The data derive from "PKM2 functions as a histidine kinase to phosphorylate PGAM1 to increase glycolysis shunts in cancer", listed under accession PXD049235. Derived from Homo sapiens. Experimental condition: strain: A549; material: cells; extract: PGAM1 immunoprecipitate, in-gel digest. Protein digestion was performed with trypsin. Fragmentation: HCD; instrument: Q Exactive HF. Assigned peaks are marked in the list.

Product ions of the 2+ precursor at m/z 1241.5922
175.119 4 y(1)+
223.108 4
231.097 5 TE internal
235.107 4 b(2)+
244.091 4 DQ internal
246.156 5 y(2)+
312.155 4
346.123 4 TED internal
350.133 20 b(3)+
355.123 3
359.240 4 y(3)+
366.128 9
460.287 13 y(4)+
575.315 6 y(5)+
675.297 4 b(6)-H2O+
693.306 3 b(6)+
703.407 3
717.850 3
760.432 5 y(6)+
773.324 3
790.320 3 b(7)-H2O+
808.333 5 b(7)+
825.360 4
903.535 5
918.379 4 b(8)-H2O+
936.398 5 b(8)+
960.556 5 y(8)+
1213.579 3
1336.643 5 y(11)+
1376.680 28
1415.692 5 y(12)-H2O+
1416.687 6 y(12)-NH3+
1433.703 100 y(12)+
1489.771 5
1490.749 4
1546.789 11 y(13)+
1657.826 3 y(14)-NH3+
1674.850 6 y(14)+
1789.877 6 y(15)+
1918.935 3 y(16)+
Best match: YADLTEDQLPSC[+57.0215]ESLK[+57.0215]DTIAR, 70%
Neutral mass: 2481.170 Da